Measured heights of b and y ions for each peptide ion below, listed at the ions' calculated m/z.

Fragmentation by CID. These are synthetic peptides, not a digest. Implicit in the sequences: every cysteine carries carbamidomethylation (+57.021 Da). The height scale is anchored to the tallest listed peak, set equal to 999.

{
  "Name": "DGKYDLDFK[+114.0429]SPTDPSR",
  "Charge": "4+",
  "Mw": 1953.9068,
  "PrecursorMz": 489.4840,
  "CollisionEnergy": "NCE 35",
  "peaks": [[173.056, 20, "b2"], [175.119, 50, "y1"], [180.106, 140, "y3 2+"], [237.619, 70, "y4 2+"], [262.151, 50, "y2"], [288.143, 20, "y5 2+"], [290.124, 30, "b5 2+"], [301.151, 40, "b3"], [336.669, 130, "y6 2+"], [346.666, 250, "b6 2+"], [359.204, 759, "y3"], [380.185, 220, "y7 2+"], [383.528, 80, "y9 3+"], [399.524, 20, "b9 3+"], [404.180, 999, "b7 2+"], [421.870, 250, "y10 3+"], [428.535, 40, "b10 3+"], [459.565, 60, "y11 3+"], [460.886, 160, "b11 3+"], [464.214, 170, "b4"], [474.231, 480, "y4"], [477.714, 330, "b8 2+"], [501.254, 400, "y8 2+"], [532.911, 190, "b13 3+"], [552.262, 20, "y13 3+"], [565.262, 20, "b14 3+"], [574.788, 450, "y9 2+"], [575.278, 569, "y5"], [579.241, 390, "b5"], [594.272, 20, "b15 3+"], [594.960, 60, "y14 3+"], [598.783, 470, "b9 2+"], [613.967, 100, "y15 3+"], [632.302, 689, "y10 2+"], [642.299, 140, "b10 2+"], [672.331, 60, "y6"], [688.844, 30, "y11 2+"], [690.825, 30, "b11 2+"], [692.325, 300, "b6"], [741.349, 120, "b12 2+"], [759.363, 20, "y7"], [798.862, 200, "b13 2+"], [807.352, 300, "b7"], [954.420, 30, "b8"]]
}

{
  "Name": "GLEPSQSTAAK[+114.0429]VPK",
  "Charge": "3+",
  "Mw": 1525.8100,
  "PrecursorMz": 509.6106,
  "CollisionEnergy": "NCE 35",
  "peaks": [[171.113, 110, "b2"], [172.121, 10, "y3 2+"], [244.166, 20, "y2"], [300.155, 80, "b3"], [343.234, 10, "y3"], [364.227, 10, "y6 2+"], [458.267, 30, "y8 2+"], [565.812, 20, "y10 2+"], [585.372, 10, "y4"], [614.338, 999, "y11 2+"], [642.333, 10, "b12 2+"], [656.409, 20, "y5"], [678.859, 470, "y12 2+"], [727.446, 20, "y6"]]
}

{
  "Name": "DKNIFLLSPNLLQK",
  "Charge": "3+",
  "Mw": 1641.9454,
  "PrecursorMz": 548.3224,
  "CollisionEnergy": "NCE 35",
  "peaks": [[244.129, 20, "b2"], [275.171, 50, "y2"], [356.721, 729, "y6 2+"], [358.172, 100, "b3"], [366.208, 70, "b6 2+"], [388.255, 80, "y3"], [400.237, 699, "y7 2+"], [422.750, 300, "b7 2+"], [456.779, 320, "y8 2+"], [466.266, 569, "b8 2+"], [471.256, 130, "b4"], [501.340, 90, "y4"], [513.321, 120, "y9 2+"], [514.792, 60, "b9 2+"], [571.814, 20, "b10 2+"], [586.856, 100, "y10 2+"], [615.382, 80, "y5"], [618.325, 120, "b5"], [628.356, 90, "b11 2+"], [643.398, 120, "y11 2+"], [684.898, 100, "b12 2+"], [700.419, 80, "y12 2+"], [712.435, 999, "y6"], [731.409, 420, "b6"], [748.927, 210, "b13 2+"], [764.466, 20, "y13 2+"], [799.467, 519, "y7"], [844.493, 320, "b7"], [912.551, 70, "y8"], [931.525, 190, "b8"]]
}

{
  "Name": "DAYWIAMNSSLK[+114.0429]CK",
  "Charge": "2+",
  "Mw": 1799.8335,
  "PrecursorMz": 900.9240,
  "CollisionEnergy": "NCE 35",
  "peaks": [[307.143, 120, "y2"], [350.135, 210, "b3"], [536.214, 320, "b4"], [549.281, 240, "y3"], [576.779, 20, "y9 2+"], [633.321, 30, "y10 2+"], [649.298, 220, "b5"], [662.365, 130, "y4"], [720.335, 240, "b6"], [726.360, 250, "y11 2+"], [749.397, 200, "y5"], [807.892, 80, "y12 2+"], [827.871, 10, "b13 2+"], [836.429, 320, "y6"], [843.411, 160, "y13 2+"], [851.376, 130, "b7"], [950.472, 450, "y7"], [965.419, 50, "b8"], [1052.451, 100, "b9"], [1081.513, 470, "y8"], [1139.483, 10, "b10"], [1152.550, 999, "y9"], [1252.567, 20, "b11"], [1265.634, 340, "y10"], [1451.713, 40, "y11"], [1494.705, 60, "b12"], [1654.735, 30, "b13"]]
}

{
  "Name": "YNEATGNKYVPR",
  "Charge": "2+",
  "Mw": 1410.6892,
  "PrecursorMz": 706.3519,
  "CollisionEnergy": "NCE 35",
  "peaks": [[272.172, 629, "y2"], [278.114, 190, "b2"], [371.240, 360, "y3"], [388.724, 30, "y6 2+"], [407.156, 170, "b3"], [417.235, 30, "y7 2+"], [439.704, 10, "b8 2+"], [467.759, 130, "y8 2+"], [478.193, 80, "b4"], [503.277, 410, "y9 2+"], [521.235, 10, "b9 2+"], [534.303, 609, "y4"], [567.799, 440, "y10 2+"], [570.770, 30, "b10 2+"], [579.241, 60, "b5"], [619.296, 50, "b11 2+"], [624.820, 579, "y11 2+"], [636.262, 70, "b6"], [662.398, 320, "y5"], [750.305, 100, "b7"], [776.441, 200, "y6"], [833.463, 939, "y7"], [878.400, 80, "b8"], [934.510, 999, "y8"], [1005.548, 639, "y9"], [1041.464, 220, "b9"], [1134.590, 300, "y10"], [1140.532, 629, "b10"], [1237.585, 420, "b11"]]
}

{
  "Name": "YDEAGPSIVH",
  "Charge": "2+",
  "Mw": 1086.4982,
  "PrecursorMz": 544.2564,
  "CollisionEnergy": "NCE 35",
  "peaks": [[156.077, 20, "y1"], [255.145, 70, "y2"], [276.661, 10, "y5 2+"], [279.098, 390, "b2"], [305.171, 20, "y6 2+"], [368.229, 30, "y3"], [405.211, 40, "y8 2+"], [408.140, 240, "b3"], [455.261, 30, "y4"], [462.725, 10, "y9 2+"], [479.177, 410, "b4"], [536.199, 100, "b5"], [552.314, 270, "y5"], [609.336, 999, "y6"], [680.373, 470, "y7"], [809.415, 390, "y8"], [833.368, 20, "b8"], [924.442, 60, "y9"], [932.436, 40, "b9"]]
}

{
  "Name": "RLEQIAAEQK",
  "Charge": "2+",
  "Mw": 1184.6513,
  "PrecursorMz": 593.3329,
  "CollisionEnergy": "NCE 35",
  "peaks": [[270.192, 10, "b2"], [275.171, 160, "y2"], [356.211, 60, "b6 2+"], [391.730, 40, "b7 2+"], [399.235, 90, "b3"], [404.214, 30, "y3"], [475.251, 120, "y4"], [527.294, 80, "b4"], [546.288, 130, "y5"], [640.378, 230, "b5"], [659.372, 30, "y6"], [711.415, 390, "b6"], [782.452, 390, "b7"], [787.431, 60, "y7"], [911.495, 999, "b8"], [916.473, 20, "y8"], [1029.557, 20, "y9"], [1039.553, 360, "b9"]]
}

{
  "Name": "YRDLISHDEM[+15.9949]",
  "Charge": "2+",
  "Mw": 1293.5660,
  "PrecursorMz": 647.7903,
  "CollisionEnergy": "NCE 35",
  "peaks": [[295.096, 51, "y2"], [320.172, 51, "b2"], [374.153, 38, "y6 2+"], [410.123, 89, "y3"], [435.199, 114, "b3"], [443.233, 63, "b7 2+"], [500.746, 607, "b8 2+"], [547.182, 177, "y4"], [548.283, 177, "b4"], [565.267, 999, "b9 2+"], [634.214, 519, "y5"], [661.367, 670, "b5"], [747.298, 51, "y6"], [748.399, 240, "b6"], [860.382, 51, "y7"], [885.458, 303, "b7"], [975.409, 51, "y8"], [1000.485, 266, "b8"], [1129.527, 51, "b9"]]
}

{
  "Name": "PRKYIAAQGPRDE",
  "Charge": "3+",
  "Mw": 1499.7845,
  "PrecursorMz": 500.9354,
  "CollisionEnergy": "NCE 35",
  "peaks": [[148.060, 10, "y1"], [254.161, 40, "b2"], [258.624, 40, "y4 2+"], [263.087, 20, "y2"], [273.163, 10, "b4 2+"], [287.135, 40, "y5 2+"], [329.705, 120, "b5 2+"], [351.164, 529, "y6 2+"], [365.224, 280, "b6 2+"], [382.256, 30, "b3"], [386.683, 350, "y7 2+"], [400.742, 280, "b7 2+"], [419.188, 70, "y3"], [422.201, 60, "y8 2+"], [464.772, 360, "b8 2+"], [478.743, 290, "y9 2+"], [493.283, 90, "b9 2+"], [516.241, 320, "y4"], [545.319, 40, "b4"], [573.263, 999, "y5"], [619.859, 30, "b11 2+"], [624.323, 10, "y11 2+"], [658.404, 150, "b5"], [677.373, 70, "b12 2+"], [701.321, 390, "y6"], [702.373, 140, "y12 2+"], [729.441, 160, "b6"], [772.358, 210, "y7"], [800.478, 120, "b7"], [843.396, 100, "y8"], [928.536, 30, "b8"]]
}